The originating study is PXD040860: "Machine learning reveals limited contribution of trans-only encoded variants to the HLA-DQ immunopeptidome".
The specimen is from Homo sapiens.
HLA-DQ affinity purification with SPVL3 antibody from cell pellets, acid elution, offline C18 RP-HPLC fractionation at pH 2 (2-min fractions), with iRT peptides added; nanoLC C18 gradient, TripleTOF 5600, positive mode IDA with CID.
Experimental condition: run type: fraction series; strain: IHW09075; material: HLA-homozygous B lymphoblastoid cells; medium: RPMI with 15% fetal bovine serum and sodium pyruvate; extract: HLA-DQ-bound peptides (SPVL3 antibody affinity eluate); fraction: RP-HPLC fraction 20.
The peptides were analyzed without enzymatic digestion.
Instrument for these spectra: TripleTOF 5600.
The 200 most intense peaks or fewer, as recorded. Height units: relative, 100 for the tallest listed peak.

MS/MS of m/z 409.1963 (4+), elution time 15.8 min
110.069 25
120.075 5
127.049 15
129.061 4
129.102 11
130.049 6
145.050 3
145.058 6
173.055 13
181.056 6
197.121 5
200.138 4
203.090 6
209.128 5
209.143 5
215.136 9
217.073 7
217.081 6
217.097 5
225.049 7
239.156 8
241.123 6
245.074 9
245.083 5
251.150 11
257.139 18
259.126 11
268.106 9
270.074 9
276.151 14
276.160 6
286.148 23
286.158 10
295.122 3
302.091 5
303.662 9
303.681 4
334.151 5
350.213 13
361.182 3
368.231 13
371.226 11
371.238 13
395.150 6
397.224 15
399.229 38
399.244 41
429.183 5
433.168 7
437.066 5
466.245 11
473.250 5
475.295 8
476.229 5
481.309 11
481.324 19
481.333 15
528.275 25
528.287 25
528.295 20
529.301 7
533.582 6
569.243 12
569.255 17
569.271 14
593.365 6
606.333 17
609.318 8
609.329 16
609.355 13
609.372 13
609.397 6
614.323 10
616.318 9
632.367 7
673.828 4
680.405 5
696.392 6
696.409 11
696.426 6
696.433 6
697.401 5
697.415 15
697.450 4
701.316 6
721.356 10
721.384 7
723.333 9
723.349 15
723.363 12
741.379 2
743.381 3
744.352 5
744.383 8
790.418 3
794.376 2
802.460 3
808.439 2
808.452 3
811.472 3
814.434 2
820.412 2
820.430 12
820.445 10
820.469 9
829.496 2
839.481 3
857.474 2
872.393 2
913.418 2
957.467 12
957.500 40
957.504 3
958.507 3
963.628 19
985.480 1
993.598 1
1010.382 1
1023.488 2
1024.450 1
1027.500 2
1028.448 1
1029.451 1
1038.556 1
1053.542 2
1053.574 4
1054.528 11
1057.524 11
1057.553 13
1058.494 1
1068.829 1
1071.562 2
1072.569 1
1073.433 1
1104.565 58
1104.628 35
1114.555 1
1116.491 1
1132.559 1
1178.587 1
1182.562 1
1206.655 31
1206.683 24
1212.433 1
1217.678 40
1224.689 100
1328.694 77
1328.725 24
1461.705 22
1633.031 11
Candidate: DGDEIFHVDMAKKE
Est. probability: 0.99
Calculated monoisotopic mass: 1632.7454 Da | Error: +6.6 ppm | Matched intensity: 24% | Backbone bonds with an ion: 10 of 13 | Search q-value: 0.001 | Protein match: HLA class II histocompatibility antigen, DR alpha chain (HLA-DRA, P01903) | Protein's organism: Homo sapiens | Observed mass: 1632.756 Da | Stretches of unproven order: D1-G2, A11-K12, K13-E14
Annotation: y2 (276.151), y4 (475.295), y5 (606.333), y5^2 (303.662), y6 (721.356), y6^2 (361.182), y6^3 (241.123), y7 (820.430), y8 (957.467), y9 (1104.565), y10 (1217.678), y10^2 (609.318), y11^2 (673.828), y12 (1461.705), b2 (173.055), b8 (913.418), b9 (1028.448), y1-18 (130.049), y2-17 (259.126), y11-18 (1328.694), b3-18 (270.074), b9-18 (1010.382), a2 (145.058), Imm-H (110.069), b9+i (1029.451)